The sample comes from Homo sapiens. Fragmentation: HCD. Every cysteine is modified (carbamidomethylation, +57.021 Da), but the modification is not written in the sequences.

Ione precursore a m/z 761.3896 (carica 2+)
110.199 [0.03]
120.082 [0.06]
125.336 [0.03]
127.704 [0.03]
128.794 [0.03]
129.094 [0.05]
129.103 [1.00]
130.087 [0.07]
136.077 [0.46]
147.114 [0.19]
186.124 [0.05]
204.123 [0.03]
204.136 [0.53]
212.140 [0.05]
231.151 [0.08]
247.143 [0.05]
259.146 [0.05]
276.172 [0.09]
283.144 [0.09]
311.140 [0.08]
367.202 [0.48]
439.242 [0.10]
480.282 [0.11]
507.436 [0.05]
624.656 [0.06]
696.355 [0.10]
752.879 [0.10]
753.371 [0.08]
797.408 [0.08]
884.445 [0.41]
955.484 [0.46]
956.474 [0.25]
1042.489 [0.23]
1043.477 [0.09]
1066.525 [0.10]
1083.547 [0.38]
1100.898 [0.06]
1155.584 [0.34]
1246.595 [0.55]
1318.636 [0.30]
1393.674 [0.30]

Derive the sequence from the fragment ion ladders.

Neutral mass 1520.765 Da (precursor m/z 761.3896, 2+).

With water plus a proton (19.018) as the starting point, the y ladder from the C-terminus reads:
y1 147.114: +128.096 = K
y2 204.136: +57.022 = G
y3 367.202: +163.066 = Y
y4 480.282: +113.080 = L/I
y6 696.355: +216.073 = a gap that may be D + T, or E + S (this step gives no order)
y7 797.408: +101.053 = T
y8 884.445: +87.037 = S
y9 955.484: +71.039 = A
y10 1083.547: +128.063 = Q
y11 1246.595: +163.048 = Y
y12 1393.674: +147.079 = F
The last y ion falls 128.10 short of MH+, which corresponds to K

b series, N-terminal end first, starting from the mass of a proton (1.007):
b2 276.172: +275.165 = a gap that may be F + K (this step gives no order)
b3 439.242: +163.070 = Y
b? 1042.489: +603.247 = a stretch that the mass alone does not identify
b? 1155.584: +113.095 = L/I
b? 1318.636: +163.052 = Y
Subtract the last b ion from the whole peptide (MH+, less water): 185.13 = a gap that may be G + K (this step gives no order)

Sequence with mass gaps: KFYQAST{216.073}LYGK. L is written for L/I.

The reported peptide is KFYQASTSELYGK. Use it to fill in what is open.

Gap 216.073 -> SE (216.075)
The whole peptide comes to 1520.751 Da, against 1520.765 measured.

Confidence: firm
Fragment annotation: immonium F at 120.082, y1-H2O at 129.103, y1-NH3 at 130.087, immonium Y at 136.077, y1 at 147.114, y2-H2O at 186.124, y2 at 204.136, b2-NH3 at 259.146, b2 at 276.172, FY-CO internal at 283.144, FY internal at 311.140, y3 at 367.202, b3 at 439.242, y4 at 480.282, y6 at 696.355, precursor-NH3++ at 752.879, y7 at 797.408, y8 at 884.445, y9 at 955.484, b9 at 1042.489, y10-NH3 at 1066.525, y10 at 1083.547, b10 at 1155.584, y11 at 1246.595, b11 at 1318.636, y12 at 1393.674